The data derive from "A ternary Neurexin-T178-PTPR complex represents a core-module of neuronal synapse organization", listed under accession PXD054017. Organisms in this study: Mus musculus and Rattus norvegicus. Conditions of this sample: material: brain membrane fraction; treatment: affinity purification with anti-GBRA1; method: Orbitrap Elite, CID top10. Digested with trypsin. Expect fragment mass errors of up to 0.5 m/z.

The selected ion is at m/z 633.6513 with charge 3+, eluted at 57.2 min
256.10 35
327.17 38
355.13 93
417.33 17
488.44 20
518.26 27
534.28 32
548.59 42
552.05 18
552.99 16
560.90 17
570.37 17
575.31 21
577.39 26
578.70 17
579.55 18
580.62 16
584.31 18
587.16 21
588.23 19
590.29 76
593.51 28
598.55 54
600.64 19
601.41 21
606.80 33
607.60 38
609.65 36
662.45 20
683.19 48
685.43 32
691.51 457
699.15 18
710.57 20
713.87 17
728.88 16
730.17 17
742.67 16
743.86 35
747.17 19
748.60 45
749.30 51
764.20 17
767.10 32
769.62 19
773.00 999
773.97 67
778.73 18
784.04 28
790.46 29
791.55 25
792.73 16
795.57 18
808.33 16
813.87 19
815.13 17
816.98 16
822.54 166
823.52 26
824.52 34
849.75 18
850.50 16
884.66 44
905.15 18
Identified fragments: 534.28: y(4); 662.45: y(5) +K; 691.51: y(12)^2; 773.00: y(13)^2 +Y; 822.54: y(14)^2 +V; 256.10: b(2) +(+27.99)-IN; 355.13: b(3) +V; 518.26: b(4) +Y; 327.17: a(3)
Proposed peptide: (+27.99)-INVYYNEAAGNKYVPR [probable]
PTMs: formylation on the N-terminus | Molecular formula: C86H127N23O26 | Theoretical neutral mass: 1897.9323 Da | Precursor mass error: -0.1 ppm | Intensity explained: 57% | Precursor neutral mass: 1897.932 Da